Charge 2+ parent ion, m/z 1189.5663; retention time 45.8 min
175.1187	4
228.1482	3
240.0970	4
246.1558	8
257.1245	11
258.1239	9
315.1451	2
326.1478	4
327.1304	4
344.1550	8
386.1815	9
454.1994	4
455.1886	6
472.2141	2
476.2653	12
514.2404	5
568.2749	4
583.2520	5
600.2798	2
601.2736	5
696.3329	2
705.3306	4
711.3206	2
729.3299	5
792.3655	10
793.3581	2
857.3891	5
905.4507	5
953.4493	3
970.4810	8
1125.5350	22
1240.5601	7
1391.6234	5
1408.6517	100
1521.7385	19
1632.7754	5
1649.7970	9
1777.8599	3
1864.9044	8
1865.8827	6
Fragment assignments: 175.1187: y1 +R; 246.1558: y2 +A; 476.2653: y4 +MV; 705.3306: y6 +ND; 792.3655: y7 +S; 905.4507: y8 +L; 1125.5350: y10 +GY; 1240.5601: y11 +D; 1408.6517: y13 +PA; 1521.7385: y14 +L; 1649.7970: y15 +Q; 1777.8599: y16 +Q; 258.1239: b2 +AW; 386.1815: b3 +Q; 514.2404: b4 +Q; 601.2736: b5 +S; 729.3299: b6 +Q; 857.3891: b7 +Q; 970.4810: b8 +L; 1391.6234: y13-NH3; 1632.7754: y15-NH3; 711.3206: b6-H2O; 953.4493: b8-NH3; 257.1245: int. QQ; 315.1451: int. WQ; 326.1478: int. QQS-H2O; 344.1550: int. QQS; 472.2141: int. QQSQ
Best hit: AWQQSQQLPADGYLSNDMVAR
Estimated confidence: 99%
PTMs: none | Chemical formula: C102H156N30O34S | Error: +2.5 ppm | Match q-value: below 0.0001 | Taxon: Caulobacter vibrioides

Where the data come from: Taxon: Caulobacter vibrioides. The study maps protein interaction partners of the cell-division regulator DipM and its autolysin targets in Caulobacter crescentus by crosslinking co-immunoprecipitation and mass spectrometry. These runs belong to the SdpA-FLAG bait experiment, in which the FLAG-tagged lytic transglycosylase SdpA is compared with an untagged SdpA control strain. Cleavage enzyme: trypsin. Spectra were recorded on Q Exactive Plus using HCD fragmentation.